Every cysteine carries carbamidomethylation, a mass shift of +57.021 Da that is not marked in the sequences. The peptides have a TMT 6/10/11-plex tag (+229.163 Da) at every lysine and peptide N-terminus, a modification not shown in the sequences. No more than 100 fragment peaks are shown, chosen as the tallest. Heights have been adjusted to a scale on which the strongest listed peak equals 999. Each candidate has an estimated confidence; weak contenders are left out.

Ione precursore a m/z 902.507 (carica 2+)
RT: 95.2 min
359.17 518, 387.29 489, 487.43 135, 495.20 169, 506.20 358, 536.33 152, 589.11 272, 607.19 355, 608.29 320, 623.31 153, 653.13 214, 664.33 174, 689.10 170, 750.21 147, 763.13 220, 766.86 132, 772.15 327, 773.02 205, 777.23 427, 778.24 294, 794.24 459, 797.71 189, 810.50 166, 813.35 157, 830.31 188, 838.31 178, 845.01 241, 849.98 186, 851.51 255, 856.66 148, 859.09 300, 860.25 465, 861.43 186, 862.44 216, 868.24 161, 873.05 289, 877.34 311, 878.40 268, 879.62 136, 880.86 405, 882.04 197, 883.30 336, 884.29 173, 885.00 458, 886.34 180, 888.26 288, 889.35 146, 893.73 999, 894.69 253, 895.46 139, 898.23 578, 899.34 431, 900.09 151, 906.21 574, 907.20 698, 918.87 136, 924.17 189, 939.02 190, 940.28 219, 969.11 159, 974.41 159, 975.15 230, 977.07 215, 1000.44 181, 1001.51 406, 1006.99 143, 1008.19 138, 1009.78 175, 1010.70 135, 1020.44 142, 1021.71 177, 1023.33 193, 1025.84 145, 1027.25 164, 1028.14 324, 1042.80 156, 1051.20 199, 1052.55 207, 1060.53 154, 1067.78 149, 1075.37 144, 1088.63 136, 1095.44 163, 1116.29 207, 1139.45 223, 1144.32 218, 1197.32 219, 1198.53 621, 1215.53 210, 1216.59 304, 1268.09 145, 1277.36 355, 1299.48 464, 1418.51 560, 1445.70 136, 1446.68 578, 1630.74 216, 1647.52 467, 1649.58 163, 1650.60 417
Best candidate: EFTGLEPIVSDVIR
Estimated confidence: firm, 99%
Runners-up: none
Molecular formula: C79[13C]4H135N18[15N]O25
Monoisotopic mass: 1802.9981 Da
Bonds covered: 9 of 13
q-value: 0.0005
Protein match: Cochlin (Coch, Q62507)
Taxon: Mus musculus
Residues whose order the peaks leave open: P7-I8, S10-D11, V12-R14
Peak labels: 387.29 is y3, 898.23 is y8, 1445.70 is y13, 359.17 is b1, 506.20 is b2, 607.19 is b3, 664.33 is b4, 777.23 is b5, 906.21 is b6, 1116.29 is b8, 1215.53 is b9, 888.26 is b6-H2O, 589.11 is y5 or b3-H2O, 893.73 is precursor-H2O²⁺, 889.35 is b6-H2O+i

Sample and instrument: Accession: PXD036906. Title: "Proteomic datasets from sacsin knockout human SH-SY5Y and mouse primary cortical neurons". Sample: Mus musculus. Digestion was done with trypsin. The method of fragmentation was CID. Fragment tolerance: 0.5 m/z.